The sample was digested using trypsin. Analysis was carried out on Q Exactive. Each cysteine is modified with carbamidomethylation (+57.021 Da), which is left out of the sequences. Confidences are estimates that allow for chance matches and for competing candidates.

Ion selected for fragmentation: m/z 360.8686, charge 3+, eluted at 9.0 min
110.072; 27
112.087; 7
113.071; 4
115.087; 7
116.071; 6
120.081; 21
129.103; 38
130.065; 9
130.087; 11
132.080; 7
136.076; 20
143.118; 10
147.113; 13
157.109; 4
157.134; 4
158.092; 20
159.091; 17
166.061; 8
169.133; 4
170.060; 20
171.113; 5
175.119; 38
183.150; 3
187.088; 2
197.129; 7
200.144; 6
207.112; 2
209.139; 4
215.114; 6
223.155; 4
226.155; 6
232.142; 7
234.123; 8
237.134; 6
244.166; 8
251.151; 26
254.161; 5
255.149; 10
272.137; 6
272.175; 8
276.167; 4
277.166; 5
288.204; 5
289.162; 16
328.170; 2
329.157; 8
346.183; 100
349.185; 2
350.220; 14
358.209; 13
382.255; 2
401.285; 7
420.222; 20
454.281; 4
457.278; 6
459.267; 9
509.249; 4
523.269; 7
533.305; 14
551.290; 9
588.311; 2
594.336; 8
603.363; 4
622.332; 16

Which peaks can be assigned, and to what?
y1: 175.119
y2: 232.142
y3: 289.162
y4: 346.183
y5: 459.267
b2: 251.151
b3: 350.220
b6: 551.290
b7: 622.332
y1-H2O: 157.109
y1-NH3: 158.092
y2-NH3: 215.114
y3-NH3: 272.137
y4-NH3: 329.157
a2: 223.155
a7: 594.336
int LG-CO: 143.118
int LG: 171.113
int HV-CO: 209.139
int HV: 237.134
Imm-H: 110.072
Imm-R-NH3: 112.087

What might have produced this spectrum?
{"LHVSGGALGGGR": "secure, 99%"}

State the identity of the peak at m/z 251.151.
The identity of the m/z 251.151 peak is b2: the first 2 residues (LH), charge 1+.